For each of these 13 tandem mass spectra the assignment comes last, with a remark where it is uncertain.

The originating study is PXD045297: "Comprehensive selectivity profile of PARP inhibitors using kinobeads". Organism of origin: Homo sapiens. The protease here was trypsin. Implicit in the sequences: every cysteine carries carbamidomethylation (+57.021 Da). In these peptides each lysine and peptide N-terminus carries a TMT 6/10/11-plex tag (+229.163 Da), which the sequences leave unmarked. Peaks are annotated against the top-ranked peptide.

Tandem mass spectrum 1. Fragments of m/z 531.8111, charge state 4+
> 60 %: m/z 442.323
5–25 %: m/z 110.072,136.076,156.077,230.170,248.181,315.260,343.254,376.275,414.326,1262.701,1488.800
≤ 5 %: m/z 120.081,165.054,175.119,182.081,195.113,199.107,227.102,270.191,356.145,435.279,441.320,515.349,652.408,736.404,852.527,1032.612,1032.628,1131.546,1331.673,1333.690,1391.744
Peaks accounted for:
442.323,b2
343.254,b1
230.170,tag ion
110.072,imm H
1488.800,y10
376.275,y1
414.326,a2
315.260,a1
136.076,imm Y
1262.701,y8
227.102,internal-PE
199.107,internal-PE-CO
356.145,internal-PEE
1391.744,y9
1032.612,y6
195.113,internal-PP
652.408,y3-NH3
515.349,y2-NH3
435.279,y5++
852.527,y5-NH3
Ranking:
- LVPPPEETYSLHRK (prob. 99%)

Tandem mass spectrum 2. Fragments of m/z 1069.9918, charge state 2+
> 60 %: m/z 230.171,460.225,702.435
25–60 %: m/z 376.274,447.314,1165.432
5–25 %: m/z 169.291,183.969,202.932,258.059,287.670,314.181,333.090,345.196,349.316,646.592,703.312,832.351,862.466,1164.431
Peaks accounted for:
230.171,tag ion
702.435,y5
460.225,b2
447.314,y2
376.274,y1
1164.431,b8
703.312,b4
345.196,b1
862.466,y6
832.351,b5
Ranking:
- DDNEECGDICPGTAK (prob. 99%)

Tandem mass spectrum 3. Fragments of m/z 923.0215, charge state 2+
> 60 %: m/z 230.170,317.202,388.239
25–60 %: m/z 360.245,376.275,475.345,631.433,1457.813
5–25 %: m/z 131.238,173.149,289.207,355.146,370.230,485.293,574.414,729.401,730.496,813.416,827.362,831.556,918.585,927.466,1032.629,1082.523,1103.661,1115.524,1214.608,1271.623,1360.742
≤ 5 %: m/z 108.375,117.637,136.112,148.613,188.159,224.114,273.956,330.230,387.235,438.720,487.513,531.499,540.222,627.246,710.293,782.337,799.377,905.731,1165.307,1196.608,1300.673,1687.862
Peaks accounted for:
388.239,b2
230.170,tag ion
317.202,b1
376.275,y1
360.245,a2
631.433,y4
1457.813,y12
475.345,y2
1360.742,y11
289.207,a1
729.401,y12++
485.293,b3
918.585,y7
1103.661,y9
730.496,y5
831.556,y6
370.230,b2-H2O
1032.629,y8
927.466,b7
355.146,internal-PPC
813.416,b6
574.414,y3
1271.623,b11
1214.608,b10
1115.524,b9
540.222,internal-PPCAN
1196.608,b10-H2O
Ranking:
- SAPPCANSTVGVVK (prob. 99%)

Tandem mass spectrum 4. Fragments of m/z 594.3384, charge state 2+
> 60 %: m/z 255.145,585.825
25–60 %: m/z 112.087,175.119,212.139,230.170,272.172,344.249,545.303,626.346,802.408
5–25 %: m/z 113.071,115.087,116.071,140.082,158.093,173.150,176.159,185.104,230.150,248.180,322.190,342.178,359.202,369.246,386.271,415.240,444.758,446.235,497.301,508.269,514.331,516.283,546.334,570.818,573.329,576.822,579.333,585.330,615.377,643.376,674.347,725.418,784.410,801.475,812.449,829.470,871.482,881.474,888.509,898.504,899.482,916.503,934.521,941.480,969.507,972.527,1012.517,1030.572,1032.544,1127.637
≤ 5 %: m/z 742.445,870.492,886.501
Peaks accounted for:
585.825,parent-NH3++
255.145,y2-NH3
175.119,y1
230.170,tag ion
802.408,y7
545.303,y5
626.346,b3-NH3
272.172,y2
112.087,imm R-NH3
643.376,b3
888.509,a6
386.271,b1
812.449,b5-NH3
899.482,b6-NH3
725.418,b4-NH3
916.503,b6
158.093,y1-NH3
898.504,b6-H2O
674.347,y6
342.178,y3-NH3
615.377,a3
585.330,parent-H2O++
446.235,y4
359.202,y3
497.301,b2-NH3
415.240,b5++
829.470,b5
801.475,a5
514.331,b2
742.445,b4
Ranking:
- RQEVSSPR (prob. 99%)

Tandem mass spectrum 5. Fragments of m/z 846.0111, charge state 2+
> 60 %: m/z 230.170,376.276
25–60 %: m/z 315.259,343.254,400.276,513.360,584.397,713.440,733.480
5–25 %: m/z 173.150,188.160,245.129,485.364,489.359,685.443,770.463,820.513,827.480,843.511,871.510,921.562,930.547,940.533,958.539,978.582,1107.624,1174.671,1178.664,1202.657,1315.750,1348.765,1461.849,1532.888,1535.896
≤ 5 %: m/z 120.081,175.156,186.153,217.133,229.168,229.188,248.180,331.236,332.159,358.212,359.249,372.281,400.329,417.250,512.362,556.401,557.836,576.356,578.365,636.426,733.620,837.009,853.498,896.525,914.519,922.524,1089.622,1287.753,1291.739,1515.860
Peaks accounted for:
230.170,tag ion
376.276,y1
733.480,y4
513.360,b3
400.276,b2
343.254,b1
315.259,a1
584.397,b4
713.440,b5
489.359,y2
485.364,a3
958.539,b8
978.582,y7
871.510,b7
820.513,y5
770.463,b6
1348.765,y11
1178.664,y9
1202.657,b10
940.533,b8-H2O
1107.624,y8
685.443,a5
843.511,a7
1174.671,a10
1315.750,b11
930.547,a8
921.562,y6
245.129,internal-PF
556.401,a4
636.426,y3
332.159,internal-SPF
217.133,internal-PF-CO
853.498,b7-H2O
837.009,parent-H2O++
1291.739,y10
1287.753,a11
359.249,y1-NH3
372.281,a2
358.212,internal-PFI
120.081,imm F
1089.622,y8-H2O
Ranking:
- LGLAEGTSPFIK (prob. 99%)

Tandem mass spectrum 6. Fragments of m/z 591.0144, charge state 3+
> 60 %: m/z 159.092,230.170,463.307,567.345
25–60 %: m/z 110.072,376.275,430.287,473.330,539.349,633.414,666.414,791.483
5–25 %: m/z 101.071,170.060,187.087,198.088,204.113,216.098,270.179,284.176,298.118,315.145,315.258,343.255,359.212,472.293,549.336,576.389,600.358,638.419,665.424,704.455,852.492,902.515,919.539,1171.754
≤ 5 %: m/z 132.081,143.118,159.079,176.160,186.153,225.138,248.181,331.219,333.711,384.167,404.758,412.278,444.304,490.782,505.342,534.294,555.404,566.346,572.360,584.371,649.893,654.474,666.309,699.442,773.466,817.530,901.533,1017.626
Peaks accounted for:
567.345,b3
159.092,imm W
463.307,y2
230.170,tag ion
666.414,b4
633.414,y4
791.483,y6
430.287,b2
110.072,imm H
539.349,a3
376.275,y1
704.455,y5
343.255,b1
576.389,y3
284.176,b3++
638.419,a4
549.336,b3-H2O
852.492,b5
919.539,y7
315.258,a1
101.071,imm Q
902.515,y7-NH3
315.145,internal-WQ
216.098,internal-QS
198.088,internal-QS-H2O
490.782,b6++
333.711,b4++
412.278,b2-H2O
773.466,y6-H2O
534.294,b7++
901.533,y7-H2O
Ranking:
- ISHVWQSAGISK (prob. 99%)

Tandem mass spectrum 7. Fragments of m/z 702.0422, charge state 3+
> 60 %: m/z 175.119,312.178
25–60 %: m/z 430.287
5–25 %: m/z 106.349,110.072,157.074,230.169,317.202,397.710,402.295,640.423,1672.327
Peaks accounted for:
312.178,y2
175.119,y1
430.287,b2
317.202,b1
402.295,a2
640.423,b4
230.169,tag ion
110.072,imm H
Ranking:
- SIPIPQPFRPADEDHR (prob. 90%)

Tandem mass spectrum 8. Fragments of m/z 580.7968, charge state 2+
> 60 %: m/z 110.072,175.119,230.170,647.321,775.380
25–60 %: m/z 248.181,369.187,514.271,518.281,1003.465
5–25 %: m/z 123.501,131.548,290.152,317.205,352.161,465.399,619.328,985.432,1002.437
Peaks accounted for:
175.119,y1
647.321,b4
775.380,b5
230.170,tag ion
369.187,y3-NH3
514.271,y4
518.281,b3
317.205,b1
619.328,a4
Ranking:
- SNSEQPNR (prob. 95%)

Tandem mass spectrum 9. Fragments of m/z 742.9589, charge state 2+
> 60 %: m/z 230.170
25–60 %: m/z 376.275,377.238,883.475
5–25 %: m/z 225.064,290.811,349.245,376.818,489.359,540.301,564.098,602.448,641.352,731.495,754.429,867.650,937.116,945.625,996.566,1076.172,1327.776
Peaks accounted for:
230.170,tag ion
883.475,b5
377.238,b1
376.275,y1
641.352,b3
489.359,y2
540.301,b2
731.495,y4
945.625,y6
754.429,b4
602.448,y3
349.245,a1
996.566,b6
Ranking:
- FYTIEILK (prob. 99%)

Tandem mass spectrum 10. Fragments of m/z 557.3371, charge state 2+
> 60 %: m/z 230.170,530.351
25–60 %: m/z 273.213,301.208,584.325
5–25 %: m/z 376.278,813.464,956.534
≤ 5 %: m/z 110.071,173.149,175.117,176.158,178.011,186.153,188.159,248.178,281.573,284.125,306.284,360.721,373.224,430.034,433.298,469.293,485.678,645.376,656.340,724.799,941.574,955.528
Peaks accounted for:
530.351,y3
230.170,tag ion
584.325,b4
301.208,b1
273.213,a1
813.464,y6
376.278,y1
284.125,internal-PAD
433.298,y2
645.376,y4
469.293,b3
Ranking:
- APADPGK (prob. 99%)

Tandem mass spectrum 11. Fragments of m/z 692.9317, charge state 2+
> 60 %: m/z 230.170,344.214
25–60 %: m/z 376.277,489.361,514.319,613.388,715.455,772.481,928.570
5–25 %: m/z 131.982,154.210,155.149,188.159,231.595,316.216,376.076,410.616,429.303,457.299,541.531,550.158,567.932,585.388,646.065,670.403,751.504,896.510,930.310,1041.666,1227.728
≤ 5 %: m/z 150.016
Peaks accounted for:
230.170,tag ion
344.214,b1
772.481,y5
514.319,b3
489.361,y2
376.277,y1
715.455,y4
928.570,y7
613.388,b4
457.299,b2
429.303,a2
316.216,a1
896.510,b7
Ranking:
- NLGVGPELK (prob. 99%)

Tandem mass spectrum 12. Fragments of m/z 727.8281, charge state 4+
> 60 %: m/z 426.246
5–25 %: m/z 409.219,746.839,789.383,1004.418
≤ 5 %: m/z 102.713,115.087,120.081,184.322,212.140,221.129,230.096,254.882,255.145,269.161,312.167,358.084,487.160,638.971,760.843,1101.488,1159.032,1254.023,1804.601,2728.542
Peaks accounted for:
426.246,y4
409.219,y4-NH3
789.383,y7
255.145,y2-NH3
120.081,imm F
760.843,b11++
312.167,y3-NH3
487.160,internal-PCGGD
Ranking:
- CRECRPGGSCAPCGGDLTFDPGPR (prob. 60%)

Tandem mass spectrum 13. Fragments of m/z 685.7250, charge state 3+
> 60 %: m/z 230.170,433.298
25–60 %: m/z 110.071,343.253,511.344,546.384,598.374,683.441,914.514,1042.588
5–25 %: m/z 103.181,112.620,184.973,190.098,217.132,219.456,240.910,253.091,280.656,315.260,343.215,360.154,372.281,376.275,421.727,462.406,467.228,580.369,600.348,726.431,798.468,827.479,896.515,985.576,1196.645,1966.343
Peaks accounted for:
433.298,y2
230.170,tag ion
546.384,y3
1042.588,y7
343.253,b1
110.071,imm H
683.441,y4
914.514,b7
511.344,b3
598.374,b4
896.515,b7-H2O
315.260,a1
360.154,internal-PFD
798.468,y5
827.479,b6
253.091,internal-DH
376.275,y1
726.431,b5
580.369,b4-H2O
Ranking:
- IPASQTSVPFDHLGK (prob. 99%)